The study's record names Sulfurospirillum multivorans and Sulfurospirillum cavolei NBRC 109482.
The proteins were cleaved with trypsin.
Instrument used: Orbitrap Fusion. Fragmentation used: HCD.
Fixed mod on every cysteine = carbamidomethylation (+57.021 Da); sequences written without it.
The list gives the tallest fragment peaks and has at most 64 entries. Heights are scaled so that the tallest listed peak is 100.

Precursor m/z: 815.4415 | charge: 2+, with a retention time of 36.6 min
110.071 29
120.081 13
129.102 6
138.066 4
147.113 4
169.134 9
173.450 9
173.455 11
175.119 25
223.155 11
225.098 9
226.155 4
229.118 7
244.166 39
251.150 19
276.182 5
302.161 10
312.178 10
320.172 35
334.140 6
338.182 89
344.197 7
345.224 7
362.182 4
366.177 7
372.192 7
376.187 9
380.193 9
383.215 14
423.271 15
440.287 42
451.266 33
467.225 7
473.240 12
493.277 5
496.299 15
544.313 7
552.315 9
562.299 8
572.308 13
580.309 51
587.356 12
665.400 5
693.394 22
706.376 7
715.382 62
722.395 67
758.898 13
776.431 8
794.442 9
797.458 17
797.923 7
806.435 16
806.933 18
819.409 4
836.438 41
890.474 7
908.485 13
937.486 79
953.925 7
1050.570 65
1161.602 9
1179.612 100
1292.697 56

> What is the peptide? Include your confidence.
LSHLELTNPELAHR 0.99

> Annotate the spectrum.
immonium H 110.071, y1 175.119, HL-CO internal 223.155, SH internal 225.098, HL internal 251.150, y2 312.178, b3-H2O 320.172, b3 338.182, HLE-H2O internal 362.182, HLE internal 380.193, y3 383.215, a4 423.271, b4 451.266, SHLE internal 467.225, HLEL internal 493.277, y4 496.299, a5 552.315, b5-H2O 562.299, b5 580.309, a6 665.400, b6 693.394, y12-H2O^2+ 706.376, y12^2+ 715.382, y6 722.395, y13^2+ 758.898, b7-H2O 776.431, b7 794.442, prec-H2O^2+ 806.435, prec-NH3^2+ 806.933, y7-NH3 819.409, y7 836.438, b8-H2O 890.474, b8 908.485, y8 937.486, y9 1050.570, y10-H2O 1161.602, y10 1179.612, y11 1292.697

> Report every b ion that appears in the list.
b3, b4, b5, b6, b7 and b8.

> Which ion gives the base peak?
m/z 1179.612 represents y10, namely the last 10 residues (ELTNPELAHR), charge 1+.